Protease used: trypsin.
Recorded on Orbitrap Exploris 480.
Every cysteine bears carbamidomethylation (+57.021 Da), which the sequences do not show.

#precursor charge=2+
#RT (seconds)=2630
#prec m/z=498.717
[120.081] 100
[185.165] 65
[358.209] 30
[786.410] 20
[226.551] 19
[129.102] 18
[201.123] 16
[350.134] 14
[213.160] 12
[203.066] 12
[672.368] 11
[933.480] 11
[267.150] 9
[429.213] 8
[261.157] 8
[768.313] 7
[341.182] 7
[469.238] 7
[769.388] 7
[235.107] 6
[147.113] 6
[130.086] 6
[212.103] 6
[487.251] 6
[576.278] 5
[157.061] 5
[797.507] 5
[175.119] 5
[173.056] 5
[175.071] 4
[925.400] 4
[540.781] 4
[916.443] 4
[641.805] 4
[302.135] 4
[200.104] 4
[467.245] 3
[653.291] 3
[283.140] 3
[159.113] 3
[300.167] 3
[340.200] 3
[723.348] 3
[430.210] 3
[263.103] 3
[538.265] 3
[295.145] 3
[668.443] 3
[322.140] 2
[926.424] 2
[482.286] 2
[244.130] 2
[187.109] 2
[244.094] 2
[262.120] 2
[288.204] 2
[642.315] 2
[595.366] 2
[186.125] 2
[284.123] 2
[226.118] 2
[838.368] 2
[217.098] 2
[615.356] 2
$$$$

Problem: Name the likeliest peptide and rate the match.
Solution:
* DLDDEFSR [98%]

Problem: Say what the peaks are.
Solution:
- imm(F), 120.081
- y1, 175.119
- a2, 201.123
- y4, 538.265
- y5, 653.291
- y6, 768.313
Apparently also in the isolation window: LVSDFFNGKEPNK, charge 3, m/z 498.92; its peaks: y1 147.113, b2 213.160, y2 261.157, y3 358.209, y4 487.251, y6 672.368, y7 786.410, y8 933.480